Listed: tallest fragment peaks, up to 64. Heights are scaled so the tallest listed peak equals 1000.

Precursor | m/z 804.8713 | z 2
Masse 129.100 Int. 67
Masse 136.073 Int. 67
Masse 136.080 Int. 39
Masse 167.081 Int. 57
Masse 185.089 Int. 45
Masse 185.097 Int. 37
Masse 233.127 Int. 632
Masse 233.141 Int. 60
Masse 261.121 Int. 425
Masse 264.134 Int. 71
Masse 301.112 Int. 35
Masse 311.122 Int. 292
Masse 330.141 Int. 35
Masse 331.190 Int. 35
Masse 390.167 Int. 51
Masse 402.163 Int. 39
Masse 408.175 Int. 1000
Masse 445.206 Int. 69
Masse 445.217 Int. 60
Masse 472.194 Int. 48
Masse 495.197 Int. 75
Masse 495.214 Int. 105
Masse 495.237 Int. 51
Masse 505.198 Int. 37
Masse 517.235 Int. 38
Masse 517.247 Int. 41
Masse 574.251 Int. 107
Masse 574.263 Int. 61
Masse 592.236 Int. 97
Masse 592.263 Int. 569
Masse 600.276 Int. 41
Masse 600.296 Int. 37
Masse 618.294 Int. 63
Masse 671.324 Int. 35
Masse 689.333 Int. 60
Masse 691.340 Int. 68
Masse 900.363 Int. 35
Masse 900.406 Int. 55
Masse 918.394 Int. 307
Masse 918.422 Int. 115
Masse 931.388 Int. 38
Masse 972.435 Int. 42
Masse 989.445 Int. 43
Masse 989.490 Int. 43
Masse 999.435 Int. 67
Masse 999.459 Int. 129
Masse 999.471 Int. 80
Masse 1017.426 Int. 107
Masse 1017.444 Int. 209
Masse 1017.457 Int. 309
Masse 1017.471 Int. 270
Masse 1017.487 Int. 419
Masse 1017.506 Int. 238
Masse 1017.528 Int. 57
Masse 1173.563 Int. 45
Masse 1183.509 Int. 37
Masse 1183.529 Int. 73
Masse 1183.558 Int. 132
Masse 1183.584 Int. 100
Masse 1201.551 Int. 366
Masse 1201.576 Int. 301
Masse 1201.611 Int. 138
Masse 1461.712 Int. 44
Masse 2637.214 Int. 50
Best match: AKMDATANDVPSPYE (confidence 0.99)
Modified residues: none | Monoisotopic mass: 1607.7137 Da | Mass error: +8.9 ppm | Matched intensity: 60% | Cleavages seen: 10 of 14 | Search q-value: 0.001 | Protein: Protein disulfide-isomerase A3 (PDIA3, P30101) | Protein positions: 432-446 | Species: Homo sapiens | Residues whose order the peaks leave open: A1-M3, D4-A5, N8-D9
What each peak is: 136.073 (Imm-Y), 167.081 (internal-PS-H2O), 185.089 (internal-PS), 233.127 (internal-PY-CO), 261.121 (internal-PY), 301.112 (internal-AND), 311.122 (y2), 331.190 (b3), 390.167 (y3-H2O), 402.163 (internal-TAND), 408.175 (y3), 445.206 (internal-PSPY), 495.214 (y4), 517.247 (b5), 574.251 (y5-H2O), 592.263 (y5), 600.276 (b6-H2O), 618.294 (b6), 671.324 (b7-H2O), 689.333 (b7), 691.340 (y6), 900.406 (b9-H2O), 918.394 (b9), 999.459 (b10-H2O), 1017.471 (b10), 1173.563 (a12), 1183.529 (b12-H2O), 1201.551 (b12), 1461.712 (b14)

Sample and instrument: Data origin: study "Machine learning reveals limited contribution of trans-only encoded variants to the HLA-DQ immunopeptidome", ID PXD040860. Organism of origin: Homo sapiens. The sample: run type: fraction series; strain: IHW09060; material: HLA-homozygous B lymphoblastoid cells; medium: RPMI with 15% fetal bovine serum and sodium pyruvate; extract: HLA-DQ-bound peptides (SPVL3 antibody affinity eluate); fraction: RP-HPLC fraction 18. The peptides under study were measured in the absence of a protease digestion step. The instrument in this experiment was TripleTOF 5600.